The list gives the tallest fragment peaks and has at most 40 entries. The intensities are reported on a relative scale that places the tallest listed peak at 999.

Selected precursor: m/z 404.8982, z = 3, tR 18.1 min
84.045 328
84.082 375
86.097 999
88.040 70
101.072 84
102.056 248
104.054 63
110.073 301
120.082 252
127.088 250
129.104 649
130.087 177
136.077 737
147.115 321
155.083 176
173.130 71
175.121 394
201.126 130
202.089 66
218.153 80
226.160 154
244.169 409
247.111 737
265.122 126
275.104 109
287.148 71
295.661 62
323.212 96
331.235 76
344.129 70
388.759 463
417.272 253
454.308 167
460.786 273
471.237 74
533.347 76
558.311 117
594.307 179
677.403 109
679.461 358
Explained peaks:
* 147.115 = y1
* 244.169 = y2
* 454.308 = y4
* 679.461 = y6
* 388.759 = y7^2
* 417.272 = y8^2
* 460.786 = y9^2
* 129.104 = y1-H2O
* 130.087 = y1-NH3
* 226.160 = y2-H2O
* 275.104 = b2-H2O
* 102.056 = a1
* 265.122 = a2
* 127.088 = internal-GP-CO
* 155.083 = internal-GP
* 323.212 = internal-PPK
* 84.045 = imm E-H2O
* 84.082 = imm K-NH3
* 86.097 = imm L/I
* 136.077 = imm Y
Top candidate: EYSGPPKPLPK
Confidence in the match: almost certain, 99%
Other possibilities: -
PTMs: none; Chemical formula: C57H89N13O16; Calculated monoisotopic mass: 1211.6550 Da; Precursor error: +14.6 ppm; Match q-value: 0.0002; From protein: NPC intracellular cholesterol transporter 1 (NPC1, O15118); Position in protein: 43-53; Order not shown by the fragments: E1-Y2, P6-K7, P8-L9

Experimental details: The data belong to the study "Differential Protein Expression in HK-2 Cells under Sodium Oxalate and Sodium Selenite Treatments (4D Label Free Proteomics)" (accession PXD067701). Derived from Homo sapiens. Sample details: strain: HK-2; material: cells. The protein sample was treated with trypsin for digestion. Spectra were recorded on Q Exactive using HCD fragmentation.